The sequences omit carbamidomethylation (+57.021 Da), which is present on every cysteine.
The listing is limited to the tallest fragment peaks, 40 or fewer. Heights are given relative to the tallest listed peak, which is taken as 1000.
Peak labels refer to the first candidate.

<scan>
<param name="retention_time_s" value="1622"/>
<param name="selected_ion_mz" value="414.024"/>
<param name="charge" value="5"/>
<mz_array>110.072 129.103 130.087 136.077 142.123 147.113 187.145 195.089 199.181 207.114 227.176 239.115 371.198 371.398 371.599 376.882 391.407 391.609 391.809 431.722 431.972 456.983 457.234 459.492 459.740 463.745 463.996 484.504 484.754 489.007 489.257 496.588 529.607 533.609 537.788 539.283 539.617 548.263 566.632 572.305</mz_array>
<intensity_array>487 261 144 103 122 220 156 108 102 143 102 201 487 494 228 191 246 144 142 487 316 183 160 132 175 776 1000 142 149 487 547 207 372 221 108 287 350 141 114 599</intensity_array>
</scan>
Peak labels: y(1) = 147.11 | y(9)++ = 537.79 | y(13)+++ = 539.28 | y(14)+++ = 572.31 | y(15)^5 = 371.20 | y(16)^5 = 391.41 | y(1)-H2O = 129.10 | y(1)-NH3 = 130.09 | a(2) = 187.15 | H immonium = 110.07 | y(15)^5 iso1 = 371.40 | y(15)^5 iso2 = 371.60 | y(16)^5 iso1 = 391.61 | y(16)^5 iso2 = 391.81 | y(13)+++ iso1 = 539.62
First choice: LTHVQRQEAAQSRREEK
Confidence: probable
Also possible: -
Molecular formula: C84H144N32O29
Monoisotopic mass: 2065.0777 Da
Source protein: PAT complex subunit CCDC47 (CCDC47, Q96A33)
Position in protein: 420-436
Neutral mass: 2065.084 Da
Residues the ladder does not order: Q5-E8, A9-E16

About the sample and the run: Derived from Homo sapiens. The sample: material: colorectal tissue, microdissected cells (FFPE); clinical group: cancer. Digestion: trypsin. Precursors were fragmented using HCD.